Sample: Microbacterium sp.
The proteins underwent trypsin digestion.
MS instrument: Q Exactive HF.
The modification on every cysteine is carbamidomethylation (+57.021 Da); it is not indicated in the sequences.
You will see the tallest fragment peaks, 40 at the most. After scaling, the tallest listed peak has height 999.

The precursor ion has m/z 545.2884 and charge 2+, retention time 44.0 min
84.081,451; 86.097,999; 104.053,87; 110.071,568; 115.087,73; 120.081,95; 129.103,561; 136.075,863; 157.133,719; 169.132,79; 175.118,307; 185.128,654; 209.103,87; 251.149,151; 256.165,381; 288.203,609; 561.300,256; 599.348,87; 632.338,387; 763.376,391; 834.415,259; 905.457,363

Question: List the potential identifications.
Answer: ALAAMAASDLR, high, 99%

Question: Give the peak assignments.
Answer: [(175.118, "y1"), (288.203, "y2"), (561.300, "y5"), (632.338, "y6"), (763.376, "y7"), (834.415, "y8"), (905.457, "y9"), (185.128, "b2"), (256.165, "b3"), (157.133, "a2"), (86.097, "immonium L/I"), (104.053, "immonium M")]

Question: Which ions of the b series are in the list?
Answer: b2 and b3.

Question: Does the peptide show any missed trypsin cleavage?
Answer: No missed cleavages.